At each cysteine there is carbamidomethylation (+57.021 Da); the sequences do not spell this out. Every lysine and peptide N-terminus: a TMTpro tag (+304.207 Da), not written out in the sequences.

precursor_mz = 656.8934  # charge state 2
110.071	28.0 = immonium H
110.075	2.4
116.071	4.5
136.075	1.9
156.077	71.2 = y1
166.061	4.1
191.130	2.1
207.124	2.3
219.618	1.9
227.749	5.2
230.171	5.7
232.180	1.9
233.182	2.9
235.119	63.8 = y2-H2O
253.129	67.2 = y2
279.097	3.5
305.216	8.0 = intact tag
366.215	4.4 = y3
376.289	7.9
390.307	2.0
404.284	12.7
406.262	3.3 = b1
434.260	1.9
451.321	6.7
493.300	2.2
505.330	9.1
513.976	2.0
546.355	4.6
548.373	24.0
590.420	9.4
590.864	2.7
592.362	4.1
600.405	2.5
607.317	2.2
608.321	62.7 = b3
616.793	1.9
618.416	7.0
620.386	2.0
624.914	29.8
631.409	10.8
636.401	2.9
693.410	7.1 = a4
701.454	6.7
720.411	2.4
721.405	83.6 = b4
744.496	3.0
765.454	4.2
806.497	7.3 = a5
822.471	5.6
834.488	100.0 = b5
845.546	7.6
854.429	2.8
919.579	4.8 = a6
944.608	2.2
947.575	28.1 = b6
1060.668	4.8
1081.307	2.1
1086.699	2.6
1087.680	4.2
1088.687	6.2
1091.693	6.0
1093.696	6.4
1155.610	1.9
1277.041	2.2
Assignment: TSDIIILPH
Probability: 99%
PTMs: only the fixed ones
Formula: C54[13C]7H102N12[15N]2O17
Error: -0.0 ppm
Share of listed intensity explained: 68%
Backbone bonds with an ion: 7 of 8
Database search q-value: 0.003
Protein: Metal transporter CNNM2 (CNNM2, Q9H8M5)
Organism: Homo sapiens
Specificity: one end was not made by the enzyme
Residues whose order the peaks leave open: S2-D3

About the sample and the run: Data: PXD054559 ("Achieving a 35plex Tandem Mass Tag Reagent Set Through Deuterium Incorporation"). Sampled organism(s): Homo sapiens. Sample details: material: cells. Proteolytic enzyme: trypsin. Fragmentation: HCD.